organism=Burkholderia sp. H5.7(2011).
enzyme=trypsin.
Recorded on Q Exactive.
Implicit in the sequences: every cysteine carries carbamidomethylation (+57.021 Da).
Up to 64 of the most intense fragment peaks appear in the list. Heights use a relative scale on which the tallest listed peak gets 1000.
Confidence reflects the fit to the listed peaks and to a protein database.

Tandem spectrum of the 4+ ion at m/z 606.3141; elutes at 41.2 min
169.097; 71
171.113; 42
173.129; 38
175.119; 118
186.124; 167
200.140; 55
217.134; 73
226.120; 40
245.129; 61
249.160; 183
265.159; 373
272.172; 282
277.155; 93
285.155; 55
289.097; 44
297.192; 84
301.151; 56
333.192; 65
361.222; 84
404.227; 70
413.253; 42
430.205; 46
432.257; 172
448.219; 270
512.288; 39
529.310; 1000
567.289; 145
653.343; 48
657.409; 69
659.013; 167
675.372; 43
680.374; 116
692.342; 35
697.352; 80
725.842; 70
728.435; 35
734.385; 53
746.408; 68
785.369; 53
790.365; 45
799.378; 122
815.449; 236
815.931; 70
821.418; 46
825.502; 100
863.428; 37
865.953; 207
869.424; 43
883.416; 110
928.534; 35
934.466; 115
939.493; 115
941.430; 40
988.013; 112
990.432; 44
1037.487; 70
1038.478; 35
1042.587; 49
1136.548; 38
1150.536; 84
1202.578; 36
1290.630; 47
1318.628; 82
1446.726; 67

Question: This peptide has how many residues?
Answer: Residues: 21.

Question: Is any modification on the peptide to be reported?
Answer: No, none.

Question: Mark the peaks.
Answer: 529.310 (y5+); 265.159 (y5++); 448.219 (b4+); 865.953 (y15++); 432.257 (y4+); 659.013 (y17+++); 186.124 (int. GK); 799.378 (b13++); 175.119 (y1+); 939.493 (y16++); 988.013 (y17++); 883.416 (b15++); 825.502 (y8+); 361.222 (y3+); 297.192 (int. PAK); 697.352 (y18+++); 217.134 (int. PF-CO); 169.097 (int. PA); 725.842 (b12++); 657.409 (y6+); 333.192 (b3+); 245.129 (int. PF); 301.151 (int. GKD); 200.140 (int. AK); 430.205 (b4-H2O+); 790.365 (b13-H2O++); 413.253 (y8++); 512.288 (y5-NH3+); 692.342 (b6+)

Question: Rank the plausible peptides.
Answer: FGKDPFTGEERWFPAKPASVR
Confidence: confident, 99%
Competing matches: -